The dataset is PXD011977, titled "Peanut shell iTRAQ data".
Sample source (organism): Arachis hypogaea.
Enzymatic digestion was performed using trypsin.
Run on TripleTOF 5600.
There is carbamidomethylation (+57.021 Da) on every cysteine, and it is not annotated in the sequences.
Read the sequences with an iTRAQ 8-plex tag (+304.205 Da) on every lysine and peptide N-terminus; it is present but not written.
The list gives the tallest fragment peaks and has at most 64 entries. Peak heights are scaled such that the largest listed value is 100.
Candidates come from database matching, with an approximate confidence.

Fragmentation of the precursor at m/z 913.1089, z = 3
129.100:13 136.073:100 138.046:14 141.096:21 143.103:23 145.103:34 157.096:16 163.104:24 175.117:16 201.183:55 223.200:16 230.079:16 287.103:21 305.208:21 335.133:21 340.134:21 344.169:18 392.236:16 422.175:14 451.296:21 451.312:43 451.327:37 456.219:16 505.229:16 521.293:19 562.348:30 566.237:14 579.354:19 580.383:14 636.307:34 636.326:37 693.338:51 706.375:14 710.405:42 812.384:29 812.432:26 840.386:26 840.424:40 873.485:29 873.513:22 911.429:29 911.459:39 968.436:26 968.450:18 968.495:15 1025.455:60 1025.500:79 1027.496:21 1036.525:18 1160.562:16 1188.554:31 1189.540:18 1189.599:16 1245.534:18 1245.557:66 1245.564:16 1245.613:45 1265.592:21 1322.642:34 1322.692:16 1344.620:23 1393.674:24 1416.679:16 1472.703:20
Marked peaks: y1 = 451.312 | y3 = 710.405 | y4 = 873.485 | y5 = 1036.525 | y8 = 1265.592 | y9 = 1322.642 | y10 = 1393.674 | b2 = 521.293 | b3 = 636.307 | b4 = 693.338 | b6 = 911.429 | b7 = 968.450 | b8 = 1025.500 | b9 = 1188.554 | b10 = 1245.564 | b11 = 1344.620 | b13 = 1472.703 | y2-17 = 562.348 | int. GGYG = 335.133
Assignment: SEDGFAGGYGVAGGGDYYMQK, 99%
Modified residues: only the fixed ones; Formula: C107[13C]14H177N29[15N]2O39S; Precursor error: +3.6 ppm; Share of listed intensity explained: 33%; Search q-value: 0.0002; Observed mass: 2736.305 Da; Residues the ladder does not order: S1-E2, F5-A6, G14-D16, M19-Q20